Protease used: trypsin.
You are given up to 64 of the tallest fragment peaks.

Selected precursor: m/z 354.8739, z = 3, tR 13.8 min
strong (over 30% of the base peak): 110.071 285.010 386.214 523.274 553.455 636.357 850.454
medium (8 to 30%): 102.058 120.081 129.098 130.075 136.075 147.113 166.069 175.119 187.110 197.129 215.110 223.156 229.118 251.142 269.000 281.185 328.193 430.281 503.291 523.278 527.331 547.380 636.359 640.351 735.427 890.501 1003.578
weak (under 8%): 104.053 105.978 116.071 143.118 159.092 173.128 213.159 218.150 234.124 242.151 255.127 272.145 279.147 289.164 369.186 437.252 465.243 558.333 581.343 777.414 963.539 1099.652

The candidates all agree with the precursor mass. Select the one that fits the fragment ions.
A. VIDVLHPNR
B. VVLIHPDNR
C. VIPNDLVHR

A, VIDVLHPNR. Matches among the b and y ions: 9 for A, 3 for B and 4 for C.

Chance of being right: 0.99
Peak identities: 175.119 (y1), 289.164 (y2), 386.214 (y3), 523.274 (y4), 636.357 (y5), 735.427 (y6), 850.454 (y7), 963.539 (y8), 213.159 (b2), 369.186 (y3-NH3), 465.243 (internal DVLH), 110.071 (Imm-H)